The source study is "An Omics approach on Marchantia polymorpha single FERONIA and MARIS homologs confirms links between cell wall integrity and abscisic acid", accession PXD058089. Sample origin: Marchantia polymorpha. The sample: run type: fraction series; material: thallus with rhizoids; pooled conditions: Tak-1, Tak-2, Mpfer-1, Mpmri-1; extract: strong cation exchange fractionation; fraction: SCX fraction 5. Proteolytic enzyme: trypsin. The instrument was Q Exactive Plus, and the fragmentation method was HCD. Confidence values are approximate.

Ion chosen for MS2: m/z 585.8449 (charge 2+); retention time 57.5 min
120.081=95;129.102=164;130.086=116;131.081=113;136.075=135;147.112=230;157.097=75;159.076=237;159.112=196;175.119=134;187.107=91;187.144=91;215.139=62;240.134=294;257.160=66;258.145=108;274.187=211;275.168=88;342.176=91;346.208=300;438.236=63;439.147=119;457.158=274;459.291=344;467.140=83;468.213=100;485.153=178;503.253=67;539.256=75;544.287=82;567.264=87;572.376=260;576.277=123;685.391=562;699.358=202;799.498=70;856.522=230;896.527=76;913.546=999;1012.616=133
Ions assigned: 147.112 -> y1 +K; 275.168 -> y2 +Q; 346.208 -> y3 +A; 459.291 -> y4 +L; 572.376 -> y5 +I; 799.498 -> y7 +NL; 856.522 -> y8 +G; 913.546 -> y9 +G; 1012.616 -> y10 +V; 159.076 -> b2 +AS; 258.145 -> b3 +V; 896.527 -> b10; 129.102 -> y1-H2O; 130.086 -> y1-NH3; 257.160 -> y2-H2O; 240.134 -> b3-H2O; 468.213 -> b6-H2O; 131.081 -> a2; 157.097 -> int(VG); 159.112 -> int(SV-CO); 187.107 -> int(SV); 342.176 -> int(GGNL)
Proposed peptide: ASVGGNLILAQK
Assignment confidence: 0.99
Chemical formula: C51H91N15O16; Calculated monoisotopic mass: 1169.6768 Da; Share of listed intensity explained: 62%; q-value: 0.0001; Taxon: Marchantia polymorpha